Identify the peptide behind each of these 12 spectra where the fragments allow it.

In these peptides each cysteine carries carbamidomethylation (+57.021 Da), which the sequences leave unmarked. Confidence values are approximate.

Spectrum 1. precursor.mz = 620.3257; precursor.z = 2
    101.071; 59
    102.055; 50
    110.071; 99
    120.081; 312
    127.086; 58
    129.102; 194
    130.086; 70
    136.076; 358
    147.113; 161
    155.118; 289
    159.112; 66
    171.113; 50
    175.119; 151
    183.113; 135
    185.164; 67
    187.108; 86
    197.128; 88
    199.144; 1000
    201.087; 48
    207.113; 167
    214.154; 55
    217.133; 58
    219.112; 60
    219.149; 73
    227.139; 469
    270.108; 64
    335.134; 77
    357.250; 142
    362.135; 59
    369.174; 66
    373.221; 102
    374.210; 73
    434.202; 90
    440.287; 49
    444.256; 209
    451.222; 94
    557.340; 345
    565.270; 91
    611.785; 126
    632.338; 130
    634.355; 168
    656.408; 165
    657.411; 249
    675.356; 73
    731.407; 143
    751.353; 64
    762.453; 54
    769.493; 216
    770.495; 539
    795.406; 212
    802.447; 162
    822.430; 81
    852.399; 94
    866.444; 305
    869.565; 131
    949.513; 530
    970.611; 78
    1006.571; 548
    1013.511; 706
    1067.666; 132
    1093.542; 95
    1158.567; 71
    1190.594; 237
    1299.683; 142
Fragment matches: {"y1 +K": 147.113, "y3 +PL": 357.250, "y5 +QM[Oxidation]": 632.338, "y6 +Y": 795.406, "y7 +A": 866.444, "y8 +F": 1013.511, "b2 +[Delta:H(2)C(2)]-TV": 227.139, "b3 +F": 374.210, "b9": 1093.542, "y1-18": 129.102, "y1-17": 130.086, "y4-64": 440.287, "y6-64": 731.407, "y7-64": 802.447, "y8-64": 949.513, "a2": 199.144, "immonium Q": 101.071, "immonium F": 120.081, "immonium Y": 136.076}
Ranking: {"[Delta:H(2)C(2)]-TVFAYQM[Oxidation]PLK": 0.55}

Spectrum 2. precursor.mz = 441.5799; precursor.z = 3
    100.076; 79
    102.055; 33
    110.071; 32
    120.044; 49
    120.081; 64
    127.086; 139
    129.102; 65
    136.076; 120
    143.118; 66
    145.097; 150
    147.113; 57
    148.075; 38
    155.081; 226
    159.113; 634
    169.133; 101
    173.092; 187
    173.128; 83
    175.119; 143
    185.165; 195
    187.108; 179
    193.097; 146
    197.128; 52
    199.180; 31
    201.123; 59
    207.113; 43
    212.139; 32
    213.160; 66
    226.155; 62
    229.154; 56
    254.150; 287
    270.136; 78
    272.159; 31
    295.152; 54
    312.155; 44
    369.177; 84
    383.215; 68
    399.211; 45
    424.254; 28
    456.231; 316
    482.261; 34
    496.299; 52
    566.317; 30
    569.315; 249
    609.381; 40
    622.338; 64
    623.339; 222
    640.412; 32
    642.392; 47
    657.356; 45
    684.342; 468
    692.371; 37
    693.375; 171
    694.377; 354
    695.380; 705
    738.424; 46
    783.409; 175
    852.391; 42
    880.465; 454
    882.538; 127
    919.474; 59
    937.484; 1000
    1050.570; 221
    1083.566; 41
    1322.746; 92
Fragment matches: {"y1 +R": 175.119, "y3 +SH": 399.211, "y4 +G": 456.231, "y5 +L": 569.315, "y6 +D": 684.342, "y7 +V": 783.409, "y8 +P": 880.465, "y9 +G": 937.484, "y10 +I": 1050.570, "b2 +AT": 173.092, "b3 +V": 272.159, "y2-17": 295.152, "y9-18": 919.474, "y11-18^2": 566.317, "b2-18": 155.081, "b3-18": 254.150, "b5-18": 424.254, "a2": 145.097, "PV-28 internal": 169.133, "TV-28 internal": 173.128, "VI-28 internal": 185.165, "PV internal": 197.128, "TV internal": 201.123, "VI internal": 213.160, "PVD internal": 312.155, "GPVD internal": 369.177, "PVDLG internal": 482.261, "immonium H": 110.071}
Ranking: {"ATVIGPVDLGSHR at M+1": 0.99}

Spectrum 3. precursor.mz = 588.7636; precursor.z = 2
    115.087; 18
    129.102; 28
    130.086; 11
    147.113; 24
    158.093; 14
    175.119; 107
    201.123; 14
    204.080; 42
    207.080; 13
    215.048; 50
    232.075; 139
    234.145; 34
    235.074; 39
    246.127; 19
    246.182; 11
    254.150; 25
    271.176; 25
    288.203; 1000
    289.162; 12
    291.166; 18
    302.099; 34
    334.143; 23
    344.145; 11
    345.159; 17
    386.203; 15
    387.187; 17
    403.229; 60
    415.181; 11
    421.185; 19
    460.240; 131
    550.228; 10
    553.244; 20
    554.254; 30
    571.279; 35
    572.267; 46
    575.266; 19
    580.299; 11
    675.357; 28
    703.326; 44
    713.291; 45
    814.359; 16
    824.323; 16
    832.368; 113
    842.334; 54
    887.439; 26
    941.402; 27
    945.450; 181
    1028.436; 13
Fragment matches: {"y1 +K": 147.113, "y2 +S": 234.145, "y4 +PE": 460.240, "y5 +D": 575.266, "y6 +Q": 703.326, "y7 +E": 832.368, "y8 +L": 945.450, "y9^2 +C": 553.244, "b2 +AC": 232.075, "b3 +L": 345.159, "y1-18": 129.102, "y1-17": 130.086, "y7-18": 814.359, "a2": 204.080}
Ranking: {"ACLEQDPESK": 0.99}

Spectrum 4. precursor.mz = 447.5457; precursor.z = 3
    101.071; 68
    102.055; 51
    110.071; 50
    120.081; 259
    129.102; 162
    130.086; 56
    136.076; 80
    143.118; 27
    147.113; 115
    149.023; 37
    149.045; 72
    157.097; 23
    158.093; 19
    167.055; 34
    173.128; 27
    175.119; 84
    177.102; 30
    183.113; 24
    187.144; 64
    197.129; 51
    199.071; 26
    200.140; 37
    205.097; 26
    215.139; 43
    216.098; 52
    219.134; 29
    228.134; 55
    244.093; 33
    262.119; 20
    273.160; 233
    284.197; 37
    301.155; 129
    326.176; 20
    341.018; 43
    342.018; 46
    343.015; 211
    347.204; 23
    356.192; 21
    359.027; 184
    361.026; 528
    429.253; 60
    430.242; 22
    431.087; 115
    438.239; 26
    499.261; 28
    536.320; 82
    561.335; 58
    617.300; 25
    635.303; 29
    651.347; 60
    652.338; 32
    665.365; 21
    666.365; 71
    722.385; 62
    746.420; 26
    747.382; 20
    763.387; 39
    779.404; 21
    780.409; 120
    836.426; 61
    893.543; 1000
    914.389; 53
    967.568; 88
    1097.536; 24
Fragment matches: {"y1 +K": 147.113, "y5": 536.320, "y6 +N[Deamidated]": 651.347, "y6^2": 326.176, "y7 +A": 722.385, "y8 +N": 836.426, "y11 +GGF": 1097.536, "b2 +NE": 244.093, "y1-18": 129.102, "y1-17": 130.086, "a2": 216.098, "immonium E": 102.055, "immonium F": 120.081}
Ranking: {"NEGGFNAN[Deamidated]GGFKK": 0.90}

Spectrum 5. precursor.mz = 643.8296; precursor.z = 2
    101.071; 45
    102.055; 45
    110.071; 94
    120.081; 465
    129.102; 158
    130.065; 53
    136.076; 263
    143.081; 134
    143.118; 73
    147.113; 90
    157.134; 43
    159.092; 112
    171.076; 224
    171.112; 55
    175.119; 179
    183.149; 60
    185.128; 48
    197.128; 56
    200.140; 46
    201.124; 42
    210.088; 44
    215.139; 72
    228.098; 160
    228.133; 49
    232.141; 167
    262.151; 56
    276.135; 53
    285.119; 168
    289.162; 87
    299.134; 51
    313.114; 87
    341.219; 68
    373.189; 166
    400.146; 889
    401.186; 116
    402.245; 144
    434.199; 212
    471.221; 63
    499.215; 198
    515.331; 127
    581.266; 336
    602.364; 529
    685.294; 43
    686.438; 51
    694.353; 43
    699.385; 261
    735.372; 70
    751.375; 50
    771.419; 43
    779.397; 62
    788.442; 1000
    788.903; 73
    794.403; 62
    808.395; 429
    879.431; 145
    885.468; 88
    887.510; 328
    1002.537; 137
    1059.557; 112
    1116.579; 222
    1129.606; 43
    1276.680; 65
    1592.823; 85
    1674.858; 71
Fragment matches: {"y1 +R": 175.119, "y2 +N": 289.162, "y3 +L": 402.245, "y4 +L": 515.331, "y5 +S": 602.364, "y6 +W": 788.442, "y7 +V": 887.510, "y8 +D": 1002.537, "y9 +G": 1059.557, "y10 +G": 1116.579, "b2 +[Delta:H(2)C(2)]-SG": 171.076, "b3 +G": 228.098, "b4 +G": 285.119, "b5 +D": 400.146, "b6 +V": 499.215, "b7 +W": 685.294, "y6-17": 771.419, "b3-18": 210.088, "a2": 143.081, "a6": 471.221, "LN-28 internal": 200.140, "SL internal": 201.124, "LN internal": 228.133, "LLN internal": 341.219, "VWS internal": 373.189, "immonium W": 159.092}
Ranking: {"[Delta:H(2)C(2)]-SGGGDVWSLLNR": 0.90}

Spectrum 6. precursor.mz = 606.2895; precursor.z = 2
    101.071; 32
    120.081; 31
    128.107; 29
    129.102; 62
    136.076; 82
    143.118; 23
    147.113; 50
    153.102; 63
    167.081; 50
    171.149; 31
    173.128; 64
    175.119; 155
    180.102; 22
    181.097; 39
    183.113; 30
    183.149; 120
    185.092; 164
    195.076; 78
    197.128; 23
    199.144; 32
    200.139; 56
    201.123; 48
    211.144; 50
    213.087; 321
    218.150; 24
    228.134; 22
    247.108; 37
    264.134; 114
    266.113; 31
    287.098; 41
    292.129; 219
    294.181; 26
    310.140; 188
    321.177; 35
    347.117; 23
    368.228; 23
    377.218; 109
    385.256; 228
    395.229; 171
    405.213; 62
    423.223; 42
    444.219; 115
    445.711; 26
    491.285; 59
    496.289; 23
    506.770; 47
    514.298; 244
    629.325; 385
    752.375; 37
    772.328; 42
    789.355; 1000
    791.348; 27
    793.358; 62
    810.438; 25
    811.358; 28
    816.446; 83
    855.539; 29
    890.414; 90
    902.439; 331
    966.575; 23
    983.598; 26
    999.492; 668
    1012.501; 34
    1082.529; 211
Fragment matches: {"y1 +R": 175.119, "y3 +PI": 385.256, "y4 +E": 514.298, "y5 +D": 629.325, "y6 +C": 789.355, "y7 +L": 902.439, "y8 +P": 999.492, "b2 +[Delta:H(2)C(2)]-EG": 213.087, "b3 +P": 310.140, "b4 +L": 423.223, "y3-17": 368.228, "y4-18": 496.289, "y6-17": 772.328, "b2-18": 195.076, "b3-18": 292.129, "b4-18": 405.213, "a2": 185.092, "a4": 395.229, "PL-28 internal": 183.149, "PL internal": 211.144}
Ranking: {"[Delta:H(2)C(2)]-EGPLCDEPIR": 0.80}

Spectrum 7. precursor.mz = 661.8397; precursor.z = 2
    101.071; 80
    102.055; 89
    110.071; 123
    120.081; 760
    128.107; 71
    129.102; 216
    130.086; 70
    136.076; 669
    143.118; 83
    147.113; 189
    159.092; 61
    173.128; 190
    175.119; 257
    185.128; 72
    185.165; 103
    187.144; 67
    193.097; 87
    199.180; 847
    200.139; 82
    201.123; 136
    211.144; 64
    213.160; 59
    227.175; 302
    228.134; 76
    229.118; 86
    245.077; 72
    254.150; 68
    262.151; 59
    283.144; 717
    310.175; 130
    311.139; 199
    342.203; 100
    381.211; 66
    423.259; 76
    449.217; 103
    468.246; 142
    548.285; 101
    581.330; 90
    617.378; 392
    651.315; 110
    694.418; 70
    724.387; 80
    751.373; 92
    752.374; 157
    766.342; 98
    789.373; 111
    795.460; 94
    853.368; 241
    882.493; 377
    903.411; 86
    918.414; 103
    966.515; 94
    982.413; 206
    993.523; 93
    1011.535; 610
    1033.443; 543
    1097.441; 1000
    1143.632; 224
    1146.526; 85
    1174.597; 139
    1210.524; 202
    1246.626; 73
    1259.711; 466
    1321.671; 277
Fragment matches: {"y1 +K": 147.113, "y2 +Y": 310.175, "y3 +A": 381.211, "y4 +S": 468.246, "y5 +L": 581.330, "y6 +L": 694.418, "y7 +T": 795.460, "y8 +S": 882.493, "y9 +E": 1011.535, "y10 +Y": 1174.597, "b2 +FY": 311.139, "y1-18": 129.102, "y1-17": 130.086, "y9-18": 993.523, "a2": 283.144, "prec": 1321.671, "immonium E": 102.055, "immonium F": 120.081, "immonium Y": 136.076}
Ranking: {"FYESTLLSAYK at M+1": 0.99}

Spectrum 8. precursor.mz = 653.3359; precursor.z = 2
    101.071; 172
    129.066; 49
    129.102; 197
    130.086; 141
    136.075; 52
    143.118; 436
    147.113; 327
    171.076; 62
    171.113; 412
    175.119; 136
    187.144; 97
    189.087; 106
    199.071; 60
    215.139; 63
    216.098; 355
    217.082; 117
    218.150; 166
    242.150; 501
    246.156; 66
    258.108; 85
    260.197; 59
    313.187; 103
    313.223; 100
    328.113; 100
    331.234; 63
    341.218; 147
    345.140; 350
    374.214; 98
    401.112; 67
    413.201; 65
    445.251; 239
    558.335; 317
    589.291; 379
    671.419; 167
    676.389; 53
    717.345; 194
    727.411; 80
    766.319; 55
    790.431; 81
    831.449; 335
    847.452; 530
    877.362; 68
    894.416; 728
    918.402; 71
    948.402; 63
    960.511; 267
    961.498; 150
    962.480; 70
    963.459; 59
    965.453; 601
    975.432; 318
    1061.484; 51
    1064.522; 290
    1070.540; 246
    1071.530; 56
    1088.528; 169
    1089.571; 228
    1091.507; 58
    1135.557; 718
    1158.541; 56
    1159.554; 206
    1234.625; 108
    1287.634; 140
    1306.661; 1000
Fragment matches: {"y1 +K": 147.113, "y2 +L": 260.197, "y6": 676.389, "y7 +N": 790.431, "y8 +G": 847.452, "y10 +EL": 1089.571, "b2 +TN": 216.098, "b3 +E": 345.140, "y1-18": 129.102, "y1-17": 130.086, "b2-17": 199.071, "b3-17": 328.113}
Ranking: {"TNELGNSTVELK at M+1": 0.90}

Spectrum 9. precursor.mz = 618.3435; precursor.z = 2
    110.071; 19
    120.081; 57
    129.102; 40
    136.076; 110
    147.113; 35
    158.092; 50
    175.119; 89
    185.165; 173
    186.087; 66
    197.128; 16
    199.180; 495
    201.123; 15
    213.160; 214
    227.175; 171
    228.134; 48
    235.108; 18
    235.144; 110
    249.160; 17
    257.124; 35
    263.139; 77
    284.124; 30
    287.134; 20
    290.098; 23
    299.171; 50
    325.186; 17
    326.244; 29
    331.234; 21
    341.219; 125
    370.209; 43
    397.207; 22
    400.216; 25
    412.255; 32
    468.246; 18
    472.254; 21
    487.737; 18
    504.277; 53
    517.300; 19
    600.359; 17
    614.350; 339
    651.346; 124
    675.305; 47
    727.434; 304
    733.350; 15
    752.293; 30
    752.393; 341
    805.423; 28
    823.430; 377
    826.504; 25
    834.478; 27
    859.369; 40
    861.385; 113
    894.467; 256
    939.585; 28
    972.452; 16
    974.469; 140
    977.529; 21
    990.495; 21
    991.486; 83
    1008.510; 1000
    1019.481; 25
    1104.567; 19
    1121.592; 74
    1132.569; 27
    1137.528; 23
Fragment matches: {"y1 +R": 175.119, "y4 +TVE": 504.277, "y5 +F": 651.346, "y6 +T": 752.393, "y7 +A": 823.430, "y8 +A": 894.467, "y9 +N": 1008.510, "y10 +I": 1121.592, "b2 +II": 227.175, "b3 +N": 341.219, "b4 +A": 412.255, "y1-17": 158.092, "y2-17": 287.134, "y7-18": 805.423, "y9-18": 990.495, "y9-17": 991.486, "y10-17": 1104.567, "a2": 199.180, "NA internal": 186.087, "TV internal": 201.123, "IN internal": 228.134, "NAA internal": 257.124, "INA internal": 299.171, "INAA internal": 370.209, "immonium F": 120.081}
Ranking: {"IINAATFTVER at M+1": 0.99}

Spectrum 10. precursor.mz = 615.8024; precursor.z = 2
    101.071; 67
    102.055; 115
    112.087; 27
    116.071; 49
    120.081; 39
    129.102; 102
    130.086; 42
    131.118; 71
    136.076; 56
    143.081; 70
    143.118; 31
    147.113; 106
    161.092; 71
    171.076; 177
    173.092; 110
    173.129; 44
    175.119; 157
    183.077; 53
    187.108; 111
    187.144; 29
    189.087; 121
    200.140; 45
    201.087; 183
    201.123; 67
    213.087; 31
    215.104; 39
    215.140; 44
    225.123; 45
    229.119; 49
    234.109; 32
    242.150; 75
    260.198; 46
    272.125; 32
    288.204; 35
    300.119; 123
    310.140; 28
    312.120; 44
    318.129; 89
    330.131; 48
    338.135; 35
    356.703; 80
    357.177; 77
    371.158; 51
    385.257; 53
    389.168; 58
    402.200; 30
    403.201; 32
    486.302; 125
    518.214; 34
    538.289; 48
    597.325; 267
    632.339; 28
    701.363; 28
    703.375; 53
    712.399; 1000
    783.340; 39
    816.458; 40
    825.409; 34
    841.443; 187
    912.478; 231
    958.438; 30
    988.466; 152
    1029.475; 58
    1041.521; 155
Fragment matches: {"y1 +R": 175.119, "y2 +I": 288.204, "y3 +P": 385.257, "y4 +T": 486.302, "y6 +PE": 712.399, "y6^2": 356.703, "y7 +E": 841.443, "y8 +A": 912.478, "y9 +E": 1041.521, "b2 +ST": 189.087, "b3 +E": 318.129, "b4 +A": 389.168, "b5 +E": 518.214, "b2-18": 171.076, "b3-18": 300.119, "b4-18": 371.158, "a2": 161.092, "EA-28 internal": 173.092, "EA-18 internal": 183.077, "EA internal": 201.087, "EAE-18 internal": 312.120, "EAE internal": 330.131, "PETPI internal": 538.289, "immonium E": 102.055, "immonium R-17": 112.087}
Ranking: {"STEAEPETPIR at M+1": 0.90}

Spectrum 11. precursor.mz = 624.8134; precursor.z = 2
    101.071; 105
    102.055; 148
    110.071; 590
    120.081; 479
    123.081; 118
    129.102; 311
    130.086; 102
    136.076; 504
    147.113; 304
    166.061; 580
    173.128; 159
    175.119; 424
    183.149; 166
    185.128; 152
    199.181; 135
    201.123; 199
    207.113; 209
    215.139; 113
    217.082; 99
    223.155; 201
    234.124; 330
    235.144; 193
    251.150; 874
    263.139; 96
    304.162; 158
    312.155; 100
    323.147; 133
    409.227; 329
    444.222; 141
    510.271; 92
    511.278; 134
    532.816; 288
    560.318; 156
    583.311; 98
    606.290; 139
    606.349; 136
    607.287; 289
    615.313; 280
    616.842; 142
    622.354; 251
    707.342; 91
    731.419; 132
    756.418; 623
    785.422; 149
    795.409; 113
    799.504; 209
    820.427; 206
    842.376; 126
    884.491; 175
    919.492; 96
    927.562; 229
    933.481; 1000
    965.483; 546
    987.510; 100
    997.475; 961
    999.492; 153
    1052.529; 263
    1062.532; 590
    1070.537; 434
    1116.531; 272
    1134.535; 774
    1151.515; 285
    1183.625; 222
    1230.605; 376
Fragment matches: {"y1 +R": 175.119, "y8": 997.475, "y9 +H": 1134.535, "b2 +IH": 251.150, "y6-64": 731.419, "y8-64": 933.481, "y9-64": 1070.537, "y9-18": 1116.531, "a2": 223.155, "prec-18^2": 615.313, "immonium H": 110.071, "immonium F": 120.081}
Ranking: {"IHSDVM[Oxidation]LFNR at M+1": 0.60}

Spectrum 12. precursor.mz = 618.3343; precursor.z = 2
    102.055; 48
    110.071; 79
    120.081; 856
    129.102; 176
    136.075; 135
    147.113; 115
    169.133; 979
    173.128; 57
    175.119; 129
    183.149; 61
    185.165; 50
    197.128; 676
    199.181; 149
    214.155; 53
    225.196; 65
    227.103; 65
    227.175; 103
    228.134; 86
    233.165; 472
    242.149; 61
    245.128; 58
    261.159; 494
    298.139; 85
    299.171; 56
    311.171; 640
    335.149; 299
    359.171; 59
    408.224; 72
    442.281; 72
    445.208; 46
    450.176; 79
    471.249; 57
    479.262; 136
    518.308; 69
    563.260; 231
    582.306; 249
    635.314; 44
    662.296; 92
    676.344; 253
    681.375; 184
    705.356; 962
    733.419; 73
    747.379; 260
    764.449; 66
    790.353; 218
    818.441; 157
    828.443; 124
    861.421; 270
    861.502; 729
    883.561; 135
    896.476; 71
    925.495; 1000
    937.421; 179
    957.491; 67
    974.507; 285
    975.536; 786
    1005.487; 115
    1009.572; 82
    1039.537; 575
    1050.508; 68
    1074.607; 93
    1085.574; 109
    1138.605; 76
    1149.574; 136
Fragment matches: {"y1 +R": 175.119, "y2 +C": 335.149, "y3 +D": 450.176, "y4 +I": 563.260, "y5 +L": 676.344, "y6 +A": 747.379, "y7 +N": 861.421, "y8 +L": 974.507, "b2 +LF": 261.159, "a2": 233.165, "LNA internal": 299.171, "immonium F": 120.081}
Ranking: {"LFLNALIDCR at M+1": 0.99}
Probable second peptide in the scan: PVNPFVFM[Oxidation]LR [z=2] - b2 197.128, b3 311.171, b4 408.224, y4 582.306, y5 681.375, y6 828.443, y7 925.495, y8 1039.537, y9 1138.605

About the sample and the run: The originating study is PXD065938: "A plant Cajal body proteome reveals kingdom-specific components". The sample material stems from Nicotiana benthamiana. The proteins were cleaved with trypsin. These are deconvoluted peaks, so an ion of higher charge, the precursor included, can appear at its 1+ m/z.